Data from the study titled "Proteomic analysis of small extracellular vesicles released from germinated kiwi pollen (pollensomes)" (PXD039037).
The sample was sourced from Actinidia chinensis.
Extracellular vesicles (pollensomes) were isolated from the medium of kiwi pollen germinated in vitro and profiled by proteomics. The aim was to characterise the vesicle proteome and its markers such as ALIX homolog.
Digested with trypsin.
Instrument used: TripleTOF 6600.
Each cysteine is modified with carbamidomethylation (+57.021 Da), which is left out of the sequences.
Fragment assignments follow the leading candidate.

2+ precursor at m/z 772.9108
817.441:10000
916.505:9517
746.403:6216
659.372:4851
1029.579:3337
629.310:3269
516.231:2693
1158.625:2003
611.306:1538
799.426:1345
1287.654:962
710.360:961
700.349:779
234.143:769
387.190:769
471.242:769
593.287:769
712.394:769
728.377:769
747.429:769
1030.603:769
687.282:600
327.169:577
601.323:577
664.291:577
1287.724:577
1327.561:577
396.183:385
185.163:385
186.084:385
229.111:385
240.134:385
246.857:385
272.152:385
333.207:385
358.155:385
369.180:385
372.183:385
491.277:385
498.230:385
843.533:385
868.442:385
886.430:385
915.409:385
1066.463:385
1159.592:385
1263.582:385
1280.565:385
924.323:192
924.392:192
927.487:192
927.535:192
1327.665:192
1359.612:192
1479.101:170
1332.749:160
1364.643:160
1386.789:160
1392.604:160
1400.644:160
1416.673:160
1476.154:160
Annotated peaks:
- y2 +SK, 234.143
- y3 +V, 333.207
- y5 +SA, 491.277
- y7 +PA, 659.372
- y8 +S, 746.403
- y9 +A, 817.441
- y10 +V, 916.505
- y11 +I, 1029.579
- y12 +E, 1158.625
- y13 +E, 1287.654
- b4, 387.190
- b5 +E, 516.231
- b6 +I, 629.310
- b7 +V, 728.377
- b8 +A, 799.426
- b9 +S, 886.430
- b3-H2O, 240.134
- b4-H2O, 369.180
- b6-H2O, 611.306
- b7-H2O, 710.360
- b9-H2O, 868.442
- internal VEEI, 471.242
Interpretation: SAVEEIVASPASAVSK
Chance of being right: 99%
Mods: none
Calculated monoisotopic mass: 1543.8094 Da
Cleavages seen: 10 of 15
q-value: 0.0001
Species: Actinidia chinensis
Observed mass: 1543.807 Da